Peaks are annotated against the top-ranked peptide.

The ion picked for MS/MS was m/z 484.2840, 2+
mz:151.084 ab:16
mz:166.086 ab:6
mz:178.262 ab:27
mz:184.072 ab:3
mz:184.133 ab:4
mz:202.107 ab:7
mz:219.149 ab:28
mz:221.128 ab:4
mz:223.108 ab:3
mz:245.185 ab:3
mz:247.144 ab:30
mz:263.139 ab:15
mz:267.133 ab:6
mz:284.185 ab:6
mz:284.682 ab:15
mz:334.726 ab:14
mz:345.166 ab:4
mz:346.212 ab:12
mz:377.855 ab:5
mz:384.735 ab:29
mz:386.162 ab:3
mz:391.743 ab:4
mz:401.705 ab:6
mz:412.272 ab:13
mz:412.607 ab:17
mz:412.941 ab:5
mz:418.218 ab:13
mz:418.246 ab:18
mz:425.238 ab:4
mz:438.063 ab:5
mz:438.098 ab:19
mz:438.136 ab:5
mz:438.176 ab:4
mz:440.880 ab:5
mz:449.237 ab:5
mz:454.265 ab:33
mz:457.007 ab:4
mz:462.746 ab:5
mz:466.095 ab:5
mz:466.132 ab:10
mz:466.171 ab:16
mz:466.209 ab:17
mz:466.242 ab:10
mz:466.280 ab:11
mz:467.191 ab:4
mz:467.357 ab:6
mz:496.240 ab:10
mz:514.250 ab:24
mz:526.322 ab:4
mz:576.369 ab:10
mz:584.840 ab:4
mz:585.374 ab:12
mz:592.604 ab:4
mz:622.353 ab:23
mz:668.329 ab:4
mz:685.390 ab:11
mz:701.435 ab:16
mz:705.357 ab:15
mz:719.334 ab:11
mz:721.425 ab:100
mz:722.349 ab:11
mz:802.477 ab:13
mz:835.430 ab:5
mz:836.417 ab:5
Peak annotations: 166.086: y1, 219.149: a2, 247.144: b2, 267.133: y2, 346.212: b3, 622.353: y6, 701.435: b7, 721.425: y7, 802.477: b8
Assignment: VFVGKGITF (prob. 0.99)
Molecular formula: C48H74N10O11
Mass error: -0.4 ppm
Share of listed intensity explained: 31%
Taxon: Homo sapiens
Precursor neutral mass: 966.553 Da

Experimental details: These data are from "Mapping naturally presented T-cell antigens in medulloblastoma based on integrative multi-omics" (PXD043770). Sample: Homo sapiens. Recorded for this sample: material: brain tumor tissue; clinical group: medulloblastoma; extract: HLA class I immunoprecipitation (W6/32). The analysis was done without digesting the sample with a protease. Fragmentation: CID; instrument: Orbitrap Fusion Lumos.